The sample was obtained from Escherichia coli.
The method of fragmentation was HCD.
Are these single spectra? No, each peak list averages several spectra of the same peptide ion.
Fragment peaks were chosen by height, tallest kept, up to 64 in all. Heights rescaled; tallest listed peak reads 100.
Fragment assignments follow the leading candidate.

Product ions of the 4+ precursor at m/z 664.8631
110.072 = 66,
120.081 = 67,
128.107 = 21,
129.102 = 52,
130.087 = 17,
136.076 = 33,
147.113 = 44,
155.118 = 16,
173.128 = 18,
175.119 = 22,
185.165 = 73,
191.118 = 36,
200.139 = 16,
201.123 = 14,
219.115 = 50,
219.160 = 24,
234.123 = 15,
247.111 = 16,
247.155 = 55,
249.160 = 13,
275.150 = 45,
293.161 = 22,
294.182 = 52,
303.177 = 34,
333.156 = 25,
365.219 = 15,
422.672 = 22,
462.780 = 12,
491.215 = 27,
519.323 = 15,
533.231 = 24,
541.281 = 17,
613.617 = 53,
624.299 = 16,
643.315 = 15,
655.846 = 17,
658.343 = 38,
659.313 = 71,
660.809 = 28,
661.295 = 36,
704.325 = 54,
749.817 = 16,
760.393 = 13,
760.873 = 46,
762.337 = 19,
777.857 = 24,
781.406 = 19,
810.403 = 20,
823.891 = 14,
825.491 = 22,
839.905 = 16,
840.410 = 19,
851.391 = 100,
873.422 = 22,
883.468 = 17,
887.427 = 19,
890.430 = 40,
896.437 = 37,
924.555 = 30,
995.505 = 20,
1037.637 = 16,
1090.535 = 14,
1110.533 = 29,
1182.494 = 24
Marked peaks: [(175.12, "y1 +R"), (1090.54, "y9"), (660.81, "y11++ +TE"), (704.33, "y12++ +S"), (760.87, "y13++ +I"), (810.40, "y14++ +V"), (825.49, "b8"), (924.56, "b9 +V"), (462.78, "b9++"), (1037.64, "b10 +L"), (519.32, "b10++"), (110.07, "immonium H"), (136.08, "immonium Y")]
Call: LALNKDAVVLVISTEGDTDVKHYR
Est. probability: 0.90
Lower-ranked matches: nothing close
Mods: none
Formula: C117H194N32O38
Calculated monoisotopic mass: 2655.4232 Da
Matched intensity: 20%
Bond coverage: 8 of 23
Protein: Diaminopropionate ammonia-lyase (ygeX, P66899)
Residues whose order the peaks leave open: L1-V8, T14-E15, G16-Y23